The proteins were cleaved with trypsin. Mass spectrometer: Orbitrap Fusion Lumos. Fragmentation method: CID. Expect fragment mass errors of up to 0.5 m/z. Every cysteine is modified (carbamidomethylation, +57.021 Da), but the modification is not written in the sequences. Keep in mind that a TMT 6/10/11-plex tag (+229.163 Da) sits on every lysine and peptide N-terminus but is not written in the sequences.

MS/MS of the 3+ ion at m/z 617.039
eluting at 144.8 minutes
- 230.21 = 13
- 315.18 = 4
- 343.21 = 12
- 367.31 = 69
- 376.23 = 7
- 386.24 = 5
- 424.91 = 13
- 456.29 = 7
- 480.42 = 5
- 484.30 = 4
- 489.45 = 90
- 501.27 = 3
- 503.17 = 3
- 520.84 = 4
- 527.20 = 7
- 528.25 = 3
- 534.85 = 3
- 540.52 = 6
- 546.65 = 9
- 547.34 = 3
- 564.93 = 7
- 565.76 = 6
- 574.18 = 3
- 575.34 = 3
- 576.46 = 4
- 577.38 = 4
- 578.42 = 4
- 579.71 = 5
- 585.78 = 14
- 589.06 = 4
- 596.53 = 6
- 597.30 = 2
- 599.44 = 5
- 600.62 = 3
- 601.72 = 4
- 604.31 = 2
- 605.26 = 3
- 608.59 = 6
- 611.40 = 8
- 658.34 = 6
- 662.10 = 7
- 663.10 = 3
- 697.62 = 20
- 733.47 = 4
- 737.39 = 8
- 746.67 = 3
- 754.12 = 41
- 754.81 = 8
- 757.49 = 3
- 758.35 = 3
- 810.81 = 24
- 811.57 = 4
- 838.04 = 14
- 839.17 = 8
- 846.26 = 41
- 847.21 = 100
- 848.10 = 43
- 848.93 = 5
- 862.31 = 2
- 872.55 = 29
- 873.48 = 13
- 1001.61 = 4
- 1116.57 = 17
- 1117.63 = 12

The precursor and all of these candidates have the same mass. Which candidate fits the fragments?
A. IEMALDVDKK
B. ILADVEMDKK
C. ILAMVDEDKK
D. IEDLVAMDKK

Option: C; peptide: ILAMVDEDKK.

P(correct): 0.99
Ions assigned: 315.18 is a1; 343.21 is b1; 367.31 is y2++; 376.23 is y1; 424.91 is y3++; 456.29 is b2; 489.45 is y4++; 501.27 is b7++; 546.65 is y5++; 596.53 is y6++; 611.40 is precursor-H2O+++; 658.34 is b4; 697.62 is y8++; 733.47 is y2; 737.39 is b9++; 754.12 is y9++; 757.49 is b5; 872.55 is b6; 873.48 is b6 isotope; 1001.61 is b7; 1116.57 is b8; 1117.63 is b8 isotope